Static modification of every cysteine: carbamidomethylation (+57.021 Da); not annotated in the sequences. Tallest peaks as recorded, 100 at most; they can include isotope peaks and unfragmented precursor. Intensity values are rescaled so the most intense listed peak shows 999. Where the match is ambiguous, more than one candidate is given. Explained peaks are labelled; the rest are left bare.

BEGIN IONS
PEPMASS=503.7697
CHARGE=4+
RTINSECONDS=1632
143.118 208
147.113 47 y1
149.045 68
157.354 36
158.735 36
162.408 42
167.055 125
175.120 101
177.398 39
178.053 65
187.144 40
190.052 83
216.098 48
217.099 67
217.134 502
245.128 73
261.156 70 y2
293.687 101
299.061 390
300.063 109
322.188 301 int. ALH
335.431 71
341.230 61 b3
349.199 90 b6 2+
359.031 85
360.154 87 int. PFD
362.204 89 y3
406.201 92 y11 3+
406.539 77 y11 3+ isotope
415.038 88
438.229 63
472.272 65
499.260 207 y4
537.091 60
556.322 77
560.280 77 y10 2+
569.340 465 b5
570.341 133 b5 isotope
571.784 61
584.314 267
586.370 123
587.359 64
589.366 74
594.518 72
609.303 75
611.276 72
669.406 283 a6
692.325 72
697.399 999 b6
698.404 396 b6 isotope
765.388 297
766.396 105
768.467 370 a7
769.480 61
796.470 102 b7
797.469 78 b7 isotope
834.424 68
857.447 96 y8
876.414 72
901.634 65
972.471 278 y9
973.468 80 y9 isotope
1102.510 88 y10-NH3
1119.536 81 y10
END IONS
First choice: IARVEQVPFDSSALHTNK, probability 99%
Chemical formula: C88H142N26O28; Theoretical neutral mass: 2011.0487 Da; Error: +0.5 ppm; Share of listed intensity explained: 53%; Cleavages seen: 11 of 17; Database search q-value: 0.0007; Taxon: Salmo salar; Neutral mass: 2011.050 Da; Order not shown by the fragments: I1-R3, V4-E5, S11-L14

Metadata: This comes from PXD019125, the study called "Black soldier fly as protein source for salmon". Sampled organism(s): Salmo salar. The sample: material: skin mucus; time: 7 weeks of feeding. Proteolytic enzyme: trypsin. Spectra were acquired by HCD fragmentation; the instrument was Q Exactive.